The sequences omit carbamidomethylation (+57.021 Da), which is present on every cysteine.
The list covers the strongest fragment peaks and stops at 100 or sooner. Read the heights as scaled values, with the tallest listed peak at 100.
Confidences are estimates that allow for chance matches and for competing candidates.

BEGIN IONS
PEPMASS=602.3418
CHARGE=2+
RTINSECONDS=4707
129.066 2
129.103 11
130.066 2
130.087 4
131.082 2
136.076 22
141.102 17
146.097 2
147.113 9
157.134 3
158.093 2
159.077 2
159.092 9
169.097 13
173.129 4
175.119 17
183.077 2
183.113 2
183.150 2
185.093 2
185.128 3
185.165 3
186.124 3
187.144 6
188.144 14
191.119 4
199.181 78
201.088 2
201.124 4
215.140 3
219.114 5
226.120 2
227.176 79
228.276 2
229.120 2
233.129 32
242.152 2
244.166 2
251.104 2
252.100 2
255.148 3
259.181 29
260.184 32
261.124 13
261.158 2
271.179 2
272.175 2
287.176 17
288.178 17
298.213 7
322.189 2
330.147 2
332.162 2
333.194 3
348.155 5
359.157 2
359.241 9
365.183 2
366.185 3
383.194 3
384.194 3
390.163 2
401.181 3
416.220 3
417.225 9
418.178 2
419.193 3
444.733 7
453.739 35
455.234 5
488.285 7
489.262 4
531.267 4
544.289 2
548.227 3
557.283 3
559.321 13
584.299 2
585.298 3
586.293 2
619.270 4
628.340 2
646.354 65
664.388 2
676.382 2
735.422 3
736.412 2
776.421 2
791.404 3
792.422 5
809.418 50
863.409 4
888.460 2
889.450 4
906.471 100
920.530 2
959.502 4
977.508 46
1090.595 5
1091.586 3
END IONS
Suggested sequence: ILAPYSAEALR
Confidence: very strong
Not ruled out: n/a
Modified residues: none; Molecular formula: C55H90N14O16; Mass error: +2.6 ppm; Cleavages seen: 9 of 10; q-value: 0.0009; Observed mass: 1202.669 Da; Order not shown by the fragments: A9-L10
Marked peaks: 906.471 y8, 227.176 b2, 199.181 a2, 646.354 y6, 809.418 y7, 977.508 y9, 453.739 y8^2+, 233.129 int PY-CO, 136.076 imm Y, 141.102 int AP-CO, 175.119 y1, 261.124 int PY, 169.097 int AP, 559.321 y5, 359.241 y3, 444.733 y8-H2O^2+, 488.285 y4, 298.213 b3, 1090.595 y10, 348.155 int PYS, 889.450 y8-NH3, 959.502 y9-H2O, 489.262 y9^2+, 619.270 int PYSAEA, 157.134 int LA-CO, 419.193 int APYS, 791.404 y7-H2O, 185.128 int LA, 888.460 y8-H2O, 158.093 y1-NH3, 201.088 int AE, 359.157 int SAEA, 251.104 int YS, 330.147 int PYS-H2O, 159.077 int SA, 628.340 y6-H2O, 131.082 int SA-CO, 332.162 int APY, 271.179 y2-NH3, 183.077 int AE-H2O

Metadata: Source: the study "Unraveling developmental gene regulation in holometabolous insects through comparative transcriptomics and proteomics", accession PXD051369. Taxonomy: Bombyx mori. Sample details: material: whole animal; time: egg, freshly laid (white); stage: egg. The enzyme used for digestion was trypsin. How were the spectra acquired? On Orbitrap Exploris 480, using HCD.